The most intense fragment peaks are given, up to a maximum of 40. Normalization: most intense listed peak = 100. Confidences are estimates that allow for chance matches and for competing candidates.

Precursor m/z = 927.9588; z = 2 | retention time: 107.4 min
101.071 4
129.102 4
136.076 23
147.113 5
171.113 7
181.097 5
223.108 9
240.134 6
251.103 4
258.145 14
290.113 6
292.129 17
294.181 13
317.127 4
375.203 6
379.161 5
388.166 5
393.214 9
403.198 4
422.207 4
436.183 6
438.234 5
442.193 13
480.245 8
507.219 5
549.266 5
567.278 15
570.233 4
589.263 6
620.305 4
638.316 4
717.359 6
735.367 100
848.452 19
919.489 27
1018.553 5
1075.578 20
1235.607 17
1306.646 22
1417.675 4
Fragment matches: 147.113 = y1 +K, 294.181 = y2 +F, 480.245 = y4 +GE, 567.278 = y5 +S, 638.316 = y6 +A, 735.367 = y7 +P, 848.452 = y8 +L, 919.489 = y9 +A, 1018.553 = y10 +V, 1075.578 = y11 +G, 1235.607 = y12 +C[Carbamidomethyl], 1306.646 = y13 +A, 171.113 = b2 +IG, 258.145 = b3 +S, 549.266 = b5 +YQ, 620.305 = b6 +A, 129.102 = y1-H2O, 717.359 = y7-H2O, 1417.675 = y14-NH3, 240.134 = b3-H2O, 403.198 = b4-H2O, 223.108 = int. SY-CO, 251.103 = int. SY, 292.129 = int. YQ, 317.127 = int. C[Carbamidomethyl]GV, 379.161 = int. SYQ, 388.166 = int. AC[Carbamidomethyl]GV, 436.183 = int. GSYQ, 442.193 = int. PASGE, 589.263 = int. PASGEF, 101.071 = Imm-Q, 136.076 = Imm-Y
Putative peptide: IGSYQAC[Carbamidomethyl]GVALPASGEFK
P(correct): 99%
Not ruled out: -
Modified residues: carbamidomethylation on C7 | Error: +2.6 ppm | Explained intensity: 90% | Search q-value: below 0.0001 | From protein: Flagellar radial spoke protein 2 (RSP2, Q6UBQ3) | Protein positions: 270-287 | Species: Chlamydomonas reinhardtii

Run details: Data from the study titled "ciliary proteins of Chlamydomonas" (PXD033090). Source species: Chlamydomonas reinhardtii. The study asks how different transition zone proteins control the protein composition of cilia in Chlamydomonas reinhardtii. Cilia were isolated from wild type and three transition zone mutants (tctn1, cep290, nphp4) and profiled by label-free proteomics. The sample: strain: 21gr (CC-1690, mt+); genotype: wild type; material: cilia. The proteins were cleaved with trypsin. MS2 spectra: HCD, acquired on Q Exactive HF.